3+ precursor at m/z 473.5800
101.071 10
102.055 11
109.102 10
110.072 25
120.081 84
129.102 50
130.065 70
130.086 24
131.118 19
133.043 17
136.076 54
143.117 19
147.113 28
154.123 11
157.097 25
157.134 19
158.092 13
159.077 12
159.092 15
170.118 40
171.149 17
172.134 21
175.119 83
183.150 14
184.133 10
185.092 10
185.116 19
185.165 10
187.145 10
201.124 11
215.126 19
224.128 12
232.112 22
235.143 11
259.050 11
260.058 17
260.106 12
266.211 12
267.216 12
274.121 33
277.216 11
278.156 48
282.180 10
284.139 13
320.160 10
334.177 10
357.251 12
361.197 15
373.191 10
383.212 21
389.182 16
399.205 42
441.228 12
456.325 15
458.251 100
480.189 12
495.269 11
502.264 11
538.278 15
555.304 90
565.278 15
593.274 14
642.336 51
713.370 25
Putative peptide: LC[+57.0215]VYGLASPPWR
How sure: very strong, 99%
Modified residues: carbamidomethylation on C2
Formula: C66H99N17O16S
Share of listed intensity explained: 42%
Bond coverage: 9 of 11
Protein match: Protein THEMIS2 (THEMIS2, Q5TEJ8)
Residues: 289-300
Taxon: Homo sapiens
Measured neutral mass: 1417.718 Da
Assignments: 458.251: y3 | 555.304: y4 | 175.119: y1 | 136.076: immonium Y | 642.336: y5 | 278.156: y4^2 | 274.121: b2 | 713.370: y6 | 133.043: immonium C(cam) | 361.197: y2 | 538.278: y4-NH3 | 159.092: immonium W | 565.278: a5 | 593.274: b5 | 158.092: y1-NH3 | 480.189: C[+57.0215]VYG internal | 441.228: y3-NH3 | 334.177: YGL internal | 320.160: VYG internal | 373.191: b3

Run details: The sample under study is from Homo sapiens. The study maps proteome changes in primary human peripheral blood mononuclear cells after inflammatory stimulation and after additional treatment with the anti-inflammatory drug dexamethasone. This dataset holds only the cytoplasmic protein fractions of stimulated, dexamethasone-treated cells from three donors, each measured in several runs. Protein cleavage by trypsin. The experiment used HCD for fragmentation.